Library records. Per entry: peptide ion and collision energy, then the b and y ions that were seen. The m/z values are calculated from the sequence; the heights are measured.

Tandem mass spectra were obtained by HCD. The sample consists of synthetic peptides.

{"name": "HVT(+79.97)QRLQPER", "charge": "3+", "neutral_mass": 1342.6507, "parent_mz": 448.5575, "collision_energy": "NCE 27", "MZ": [175.119,237.135,351.658,399.733,401.214,418.149,463.762,472.229,529.273,642.357], "relInt": [260,550,160,210,220,70,1000,110,60,160], "annotation": ["y(1)","b(2)","b(5)(2+)","y(6)(2+)","y(3)","b(3)","y(7)(2+)","b(7)(2+)","y(4)","y(5)"]}

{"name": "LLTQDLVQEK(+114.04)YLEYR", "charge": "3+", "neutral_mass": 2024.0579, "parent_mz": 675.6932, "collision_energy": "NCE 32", "MZ": [175.119,227.175,338.182,467.225,493.259,571.309,580.309,671.344,743.372,785.399,899.952,985.510,1114.553,1242.611,1341.680,1454.764,1569.791], "relInt": [290,560,800,490,100,110,650,140,1000,110,280,520,670,940,340,90,200], "annotation": ["y(1)","b(2)","y(2)","y(3)","y(6)(2+)","b(5)","y(4)","y(9)(2+)","y(5)","y(11)(2+)","y(13)(2+)","y(6)","y(7)","y(8)","y(9)","y(10)","y(11)"]}

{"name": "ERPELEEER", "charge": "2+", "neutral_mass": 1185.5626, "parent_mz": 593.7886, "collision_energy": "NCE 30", "MZ": [175.119,286.151,304.162,433.204,451.217,512.246,529.267,562.247,625.330,675.331,754.373,804.373,883.416,901.426,1012.458], "relInt": [370,370,620,150,300,100,1000,60,40,190,220,20,520,880,270], "annotation": ["y(1)","b(2)","y(2)","y(3)","y(7)(2+)","b(4)","y(8)(2+)","y(4)","b(5)","y(5)","b(6)","y(6)","b(7)","y(7)","b(8)"]}

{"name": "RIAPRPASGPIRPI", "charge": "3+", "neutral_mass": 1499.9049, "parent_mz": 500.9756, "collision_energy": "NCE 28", "MZ": [132.102,229.155,297.695,298.200,341.230,425.256,453.767,454.272,558.835,594.383,595.393,616.367,636.886,652.414,672.909,739.446,907.536], "relInt": [629,714,972,400,143,1000,286,429,229,143,143,343,314,172,714,314,514], "annotation": ["y(1)","y(2)","b(5)(2+)","y(5)(2+)","b(3)","b(8)(2+)","b(9)(2+)","y(9)(2+)","b(11)(2+)","b(5)","y(5)","y(12)(2+)","b(12)(2+)","y(6)","y(13)(2+)","y(7)","y(9)"]}

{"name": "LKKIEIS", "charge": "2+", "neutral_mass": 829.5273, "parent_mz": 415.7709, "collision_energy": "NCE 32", "MZ": [106.050,219.134,242.186,306.708,348.177,359.229,363.250,370.281,483.365,589.356,612.408,717.451,725.492], "relInt": [440,180,250,110,30,60,160,170,130,440,1000,490,90], "annotation": ["y(1)","y(2)","b(2)","b(5)(2+)","y(3)","y(6)(2+)","b(6)(2+)","b(3)","b(4)","y(5)","b(5)","y(6)","b(6)"]}

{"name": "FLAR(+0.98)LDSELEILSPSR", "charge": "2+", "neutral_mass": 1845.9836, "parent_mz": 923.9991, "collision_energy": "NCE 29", "MZ": [261.160,332.197,359.204,446.236,489.282,559.320,672.404,801.446,914.531,1043.573,1130.605,1245.632,1288.678,1358.716], "relInt": [670,320,580,890,150,420,380,330,330,200,380,1000,30,790], "annotation": ["b(2)","b(3)","y(3)","y(4)","b(4)","y(5)","y(6)","y(7)","y(8)","y(9)","y(10)","y(11)","b(11)","y(12)"]}

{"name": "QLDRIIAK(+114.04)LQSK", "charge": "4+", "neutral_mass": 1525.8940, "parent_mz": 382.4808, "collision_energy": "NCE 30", "MZ": [147.113,234.145,242.150,359.216,362.203,394.735,405.745,451.277,475.287,513.278,626.362,717.425,788.462,810.483], "relInt": [250,750,130,80,420,210,180,30,1000,110,90,140,190,270], "annotation": ["y(1)","y(2)","b(2)","y(5)(2+)","y(3)","y(6)(2+)","b(7)(2+)","y(7)(2+)","y(4)","b(4)","b(5)","y(5)","y(6)","b(7)"]}

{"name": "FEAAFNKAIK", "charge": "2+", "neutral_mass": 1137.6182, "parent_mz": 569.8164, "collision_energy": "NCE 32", "MZ": [147.113,260.197,277.118,331.234,348.155,360.724,396.242,419.193,431.761,459.329,496.282,573.372,720.440,791.477,808.399,862.515,879.436,991.557], "relInt": [320,100,960,100,330,70,90,60,250,120,100,190,410,420,20,1000,130,180], "annotation": ["y(1)","y(2)","b(2)","y(3)","b(3)","y(6)(2+)","y(7)(2+)","b(4)","y(8)(2+)","y(4)","y(9)(2+)","y(5)","y(6)","y(7)","b(7)","y(8)","b(8)","y(9)"]}

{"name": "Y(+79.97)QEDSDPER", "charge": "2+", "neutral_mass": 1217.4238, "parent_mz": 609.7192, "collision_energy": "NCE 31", "MZ": [175.119,304.162,372.096,401.214,488.204,501.138,516.241,603.273,616.165,718.300,847.343], "relInt": [100,20,420,1000,20,80,120,310,20,470,960], "annotation": ["y(1)","y(2)","b(2)","y(3)","y(8)(2+)","b(3)","y(4)","y(5)","b(4)","y(6)","y(7)"]}

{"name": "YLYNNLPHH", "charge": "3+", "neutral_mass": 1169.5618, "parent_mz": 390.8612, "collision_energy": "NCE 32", "MZ": [156.077,195.598,277.155,293.136,390.188,440.218,503.272,554.261,617.315,668.304,731.358,894.422], "relInt": [1000,50,370,240,760,70,40,50,70,40,120,20], "annotation": ["y(1)","y(3)(2+)","b(2)","y(2)","y(3)","b(3)","y(4)","b(4)","y(5)","b(5)","y(6)","y(7)"]}

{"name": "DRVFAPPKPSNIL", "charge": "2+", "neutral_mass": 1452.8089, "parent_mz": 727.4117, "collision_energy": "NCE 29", "MZ": [245.186,272.135,343.685,359.229,371.204,392.211,456.259,504.785,518.272,543.314,548.301,589.309,605.322,661.864,669.898,686.362,768.461,783.415,865.514,911.510,936.551,1182.688,1209.637], "relInt": [30,60,60,10,30,10,20,80,130,470,60,1000,180,280,240,150,40,30,300,850,30,20,20], "annotation": ["y(2)","b(2)","b(6)(2+)","y(3)","b(3)","b(7)(2+)","b(8)(2+)","b(9)(2+)","b(4)","y(5)","b(10)(2+)","b(5)","b(11)(2+)","b(12)(2+)","y(12)(2+)","b(6)","y(7)","b(7)","y(8)","b(8)","y(9)","y(11)","b(11)"]}